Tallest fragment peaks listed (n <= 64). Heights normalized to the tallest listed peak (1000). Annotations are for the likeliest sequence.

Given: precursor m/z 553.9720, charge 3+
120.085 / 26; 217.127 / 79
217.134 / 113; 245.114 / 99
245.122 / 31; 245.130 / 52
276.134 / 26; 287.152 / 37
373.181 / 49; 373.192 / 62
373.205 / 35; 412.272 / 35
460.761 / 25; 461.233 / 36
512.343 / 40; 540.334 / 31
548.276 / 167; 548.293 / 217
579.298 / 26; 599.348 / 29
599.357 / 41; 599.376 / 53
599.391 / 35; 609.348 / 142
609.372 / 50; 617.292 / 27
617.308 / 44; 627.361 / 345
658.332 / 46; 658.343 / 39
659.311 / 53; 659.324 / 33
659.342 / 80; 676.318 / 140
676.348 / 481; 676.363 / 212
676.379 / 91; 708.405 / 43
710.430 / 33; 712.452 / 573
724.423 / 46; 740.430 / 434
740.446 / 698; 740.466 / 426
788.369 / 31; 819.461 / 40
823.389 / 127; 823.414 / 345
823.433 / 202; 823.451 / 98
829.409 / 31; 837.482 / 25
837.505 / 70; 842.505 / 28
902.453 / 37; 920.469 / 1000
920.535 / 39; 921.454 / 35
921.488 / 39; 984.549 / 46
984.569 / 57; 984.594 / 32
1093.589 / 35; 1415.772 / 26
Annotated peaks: 245.11 is y2+ +PE, 548.28 is y4+ +FR, 676.35 is y5+ +Q, 823.41 is y6+ +F, 920.47 is y7+ +P, 412.27 is b4+, 540.33 is b6+ +GA, 627.36 is b7+ +S, 740.45 is b8+ +I, 837.51 is b9+ +P, 984.57 is b10+ +F, 1415.77 is b13+ +QFR, 708.41 is b13++, 658.33 is y5-H2O+, 659.31 is y5-NH3+, 902.45 is y7-H2O+, 609.35 is b7-H2O+, 712.45 is a8+, 548.29 is precursor-NH3+++, 217.13 is PF-CO internal, 245.13 is PF internal, 276.13 is FQ internal, 373.19 is PFQ internal, 676.36 is PFQFR internal, 659.32 is y5-H2O+ iso1, 921.49 is y7+ iso1
Assignment: GVVRGASIPFQFRPE [99%]
Modified residues: none
Theoretical neutral mass: 1658.8893 Da
Explained intensity: 65%
Protein match: Calcium-binding and coiled-coil domain-containing protein 2 (CALCOCO2, Q13137)
Organism: Homo sapiens

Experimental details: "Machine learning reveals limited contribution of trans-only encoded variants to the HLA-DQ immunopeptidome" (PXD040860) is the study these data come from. This sample is of Homo sapiens origin. Experimental condition: run type: fraction series; strain: IHW09063; material: HLA-homozygous B lymphoblastoid cells; medium: RPMI with 15% fetal bovine serum and sodium pyruvate; extract: HLA-DQ-bound peptides (SPVL3 antibody affinity eluate); fraction: RP-HPLC fraction 22. The peptides under study were measured in the absence of a protease digestion step. Instrument: TripleTOF 5600.